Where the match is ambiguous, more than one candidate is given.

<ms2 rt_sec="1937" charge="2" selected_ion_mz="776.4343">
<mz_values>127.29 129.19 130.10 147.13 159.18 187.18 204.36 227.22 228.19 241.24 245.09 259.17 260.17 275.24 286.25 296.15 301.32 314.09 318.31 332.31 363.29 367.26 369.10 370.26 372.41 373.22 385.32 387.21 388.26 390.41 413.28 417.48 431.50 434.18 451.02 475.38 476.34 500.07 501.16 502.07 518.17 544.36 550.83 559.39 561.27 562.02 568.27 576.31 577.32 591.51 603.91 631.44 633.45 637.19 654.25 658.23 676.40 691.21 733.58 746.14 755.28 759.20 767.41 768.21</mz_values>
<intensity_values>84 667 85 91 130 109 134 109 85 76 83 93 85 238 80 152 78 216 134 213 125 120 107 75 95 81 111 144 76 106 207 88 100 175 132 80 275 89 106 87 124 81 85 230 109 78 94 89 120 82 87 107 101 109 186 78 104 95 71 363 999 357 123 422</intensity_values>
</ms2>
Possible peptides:
1) EDSVKPGAHLTVK[Carbamyl]K | probable, 85%
PTMs: carbamylation on K13
Molecular formula: C67H114N20O22
Calculated monoisotopic mass: 1550.8417 Da
Error: +8.0 ppm
Share of listed intensity explained: 23%
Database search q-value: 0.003
Neutral mass: 1550.854 Da
Stretches of unproven order: E1-D2, V4-K5, P6-H9, L10-T11
Interpreted peaks: [(129.19, "y1-H2O"), (147.13, "y1"), (227.22, "b2-H2O"), (245.09, "b2"), (301.32, "y2-NH3"), (314.09, "b3-H2O"), (318.31, "y2"), (332.31, "b3"), (413.28, "b4-H2O"), (417.48, "y3"), (559.39, "b5"), (631.44, "y5")]

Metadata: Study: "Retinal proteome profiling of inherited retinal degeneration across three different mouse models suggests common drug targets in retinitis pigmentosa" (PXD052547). Derived from Mus musculus. Protein digestion was performed with trypsin. Fragmentation: HCD; instrument: Orbitrap Fusion Lumos. MS2 resolution: low (0.5 m/z tolerance).